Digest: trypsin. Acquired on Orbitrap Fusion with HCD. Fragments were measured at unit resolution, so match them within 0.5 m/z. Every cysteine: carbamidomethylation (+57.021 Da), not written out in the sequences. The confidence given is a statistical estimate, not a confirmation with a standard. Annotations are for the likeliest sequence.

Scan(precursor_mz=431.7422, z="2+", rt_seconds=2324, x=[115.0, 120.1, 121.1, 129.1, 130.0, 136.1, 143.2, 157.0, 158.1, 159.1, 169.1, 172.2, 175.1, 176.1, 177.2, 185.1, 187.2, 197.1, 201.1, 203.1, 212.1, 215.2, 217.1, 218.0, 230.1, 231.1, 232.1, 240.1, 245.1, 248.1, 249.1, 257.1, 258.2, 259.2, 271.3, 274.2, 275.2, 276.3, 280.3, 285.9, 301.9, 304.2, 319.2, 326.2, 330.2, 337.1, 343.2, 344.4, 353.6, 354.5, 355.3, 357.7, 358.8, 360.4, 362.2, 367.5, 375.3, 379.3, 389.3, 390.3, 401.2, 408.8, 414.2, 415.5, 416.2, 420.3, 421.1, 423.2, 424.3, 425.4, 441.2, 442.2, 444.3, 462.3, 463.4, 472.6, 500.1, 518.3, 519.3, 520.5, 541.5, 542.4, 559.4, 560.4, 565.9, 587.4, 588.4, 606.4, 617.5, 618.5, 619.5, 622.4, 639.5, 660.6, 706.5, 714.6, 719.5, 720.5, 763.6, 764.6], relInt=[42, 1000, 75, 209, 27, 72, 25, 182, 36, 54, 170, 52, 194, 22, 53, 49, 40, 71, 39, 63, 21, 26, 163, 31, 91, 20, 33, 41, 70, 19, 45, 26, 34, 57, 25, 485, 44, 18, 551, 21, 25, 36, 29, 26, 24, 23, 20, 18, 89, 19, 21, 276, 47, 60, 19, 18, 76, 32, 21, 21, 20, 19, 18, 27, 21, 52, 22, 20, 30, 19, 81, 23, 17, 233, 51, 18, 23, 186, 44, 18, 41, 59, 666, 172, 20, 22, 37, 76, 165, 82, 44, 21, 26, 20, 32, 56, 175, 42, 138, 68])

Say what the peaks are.
120.1 (imm(F)), 559.4 (y5), 280.3 (y5^2), 274.2 (y2), 462.3 (y4), 129.1 (a2), 175.1 (y1), 157.0 (b2), 560.4 (y5 isotope), 763.6 (y7), 375.3 (y3), 764.6 (y7 isotope), 463.4 (y4 isotope), 304.2 (b3), 706.5 (y6), 401.2 (b4)

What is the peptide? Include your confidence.
VGFPSTVR (very high)